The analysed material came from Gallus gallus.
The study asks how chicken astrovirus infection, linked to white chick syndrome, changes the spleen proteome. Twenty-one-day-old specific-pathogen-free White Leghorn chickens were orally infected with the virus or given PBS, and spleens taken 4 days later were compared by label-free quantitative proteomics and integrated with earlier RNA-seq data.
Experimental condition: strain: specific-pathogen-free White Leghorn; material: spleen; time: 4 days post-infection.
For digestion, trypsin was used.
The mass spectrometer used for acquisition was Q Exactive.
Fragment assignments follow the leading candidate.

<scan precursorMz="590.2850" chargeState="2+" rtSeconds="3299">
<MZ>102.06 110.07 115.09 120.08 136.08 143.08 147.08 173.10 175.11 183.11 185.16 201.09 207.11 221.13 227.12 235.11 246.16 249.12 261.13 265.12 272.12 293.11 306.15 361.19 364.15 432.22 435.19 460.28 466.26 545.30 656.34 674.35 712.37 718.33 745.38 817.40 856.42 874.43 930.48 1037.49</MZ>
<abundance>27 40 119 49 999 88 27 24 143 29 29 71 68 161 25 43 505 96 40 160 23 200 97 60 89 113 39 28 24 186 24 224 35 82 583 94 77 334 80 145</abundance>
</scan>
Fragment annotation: y2 at 246.16, y3 at 361.19, y4 at 432.22, y5 at 545.30, y6 at 674.35, y7 at 745.38, y8 at 874.43, y9 at 1037.49, b2 at 143.08, b3 at 306.15, b4 at 435.19, y6-H2O at 656.34, y8-H2O at 856.42, a2 at 115.09, AY-CO internal at 207.11, AY internal at 235.11, YE-CO internal at 265.12, YE internal at 293.11, AYE internal at 364.15, imm(E) at 102.06, imm(Y) at 136.08
Possible sequences:
* AAYEAELADAR (very strong)
Theoretical neutral mass: 1178.5568 Da
Matched intensity: 79%
Backbone bonds with an ion: 8 of 10
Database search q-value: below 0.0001
Precursor neutral mass: 1178.555 Da
Order not fixed by the main ion series: A10-R11